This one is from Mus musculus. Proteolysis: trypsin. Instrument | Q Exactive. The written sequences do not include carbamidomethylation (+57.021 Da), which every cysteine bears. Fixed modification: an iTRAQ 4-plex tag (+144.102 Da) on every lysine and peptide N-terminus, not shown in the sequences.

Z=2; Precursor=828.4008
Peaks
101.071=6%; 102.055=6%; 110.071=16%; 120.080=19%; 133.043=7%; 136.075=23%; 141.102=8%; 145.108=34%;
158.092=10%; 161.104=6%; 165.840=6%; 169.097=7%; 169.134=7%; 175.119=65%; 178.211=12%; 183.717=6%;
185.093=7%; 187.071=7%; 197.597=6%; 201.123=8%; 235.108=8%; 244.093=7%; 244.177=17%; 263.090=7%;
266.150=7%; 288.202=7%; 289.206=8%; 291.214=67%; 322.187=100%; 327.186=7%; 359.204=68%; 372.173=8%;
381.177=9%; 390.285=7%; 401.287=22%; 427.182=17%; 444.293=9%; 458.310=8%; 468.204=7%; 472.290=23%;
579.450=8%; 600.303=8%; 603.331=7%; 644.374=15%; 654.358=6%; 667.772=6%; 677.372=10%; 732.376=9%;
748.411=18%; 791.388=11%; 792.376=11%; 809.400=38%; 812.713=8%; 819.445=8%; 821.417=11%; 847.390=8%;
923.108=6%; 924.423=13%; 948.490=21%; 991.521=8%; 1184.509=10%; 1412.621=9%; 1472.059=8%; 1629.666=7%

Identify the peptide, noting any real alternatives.
* VDIMEN[Deamidated]QIMDFR (0.99)

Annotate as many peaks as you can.
101.071: imm Q
102.055: imm E
120.080: imm F
145.108: tag ion
158.092: y1-NH3
175.119: y1
244.093: N[Deamidated]Q internal
244.177: b1
322.187: y2
359.204: b2
444.293: a3
472.290: b3
603.331: b4
732.376: b5
791.388: y6-H2O
792.376: y6-NH3
809.400: y6
847.390: b6
924.423: y7
1184.509: y9
1412.621: y11

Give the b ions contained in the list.
b1, b2, b3, b4, b5 and b6.

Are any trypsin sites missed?
It has none.

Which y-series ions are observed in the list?
y1, y2, y6, y7, y9 and y11.

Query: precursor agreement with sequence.
The calculated m/z comes out at 828.3981, for an error of +3.2 ppm.